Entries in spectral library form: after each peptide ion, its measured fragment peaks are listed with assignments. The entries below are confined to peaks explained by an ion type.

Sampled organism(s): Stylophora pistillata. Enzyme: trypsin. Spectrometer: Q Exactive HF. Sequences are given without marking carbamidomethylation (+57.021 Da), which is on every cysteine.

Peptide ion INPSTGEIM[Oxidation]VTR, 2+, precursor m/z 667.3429
553.779|999 y10++
1106.550|577 y10+
1042.550|531 y10-CH4SO+
922.465|491 y8+
821.418|391 y7+
1009.498|388 y9+
228.134|387 b2+
521.779|232 y10-CH4SO++
185.092|224 internal PS
858.468|220 y8-CH4SO+
635.355|206 y5+
157.097|203 internal PS-CO
945.499|183 y9-CH4SO+
211.108|176 b2-NH3+
268.129|162 internal PST-H2O
452.731|160 y8-H2O++
522.272|155 y4+
757.421|152 y7-CH4SO+
200.139|125 a2+
544.772|124 y10-H2O++
276.166|103 y2+
175.119|97 y1+
167.081|79 internal PS-H2O
375.233|74 y3+
764.392|71 y6+
212.103|64 internal NP
571.354|64 y5-CH4SO+
472.202|61 internal PSTGE
458.270|36 y4-CH4SO+
991.484|30 y9-H2O+
1088.538|27 y10-H2O+
286.139|24 internal PST
159.076|23 internal TG
585.287|22 internal PSTGEI
184.108|18 internal NP-CO
Match confidence: confident, 99%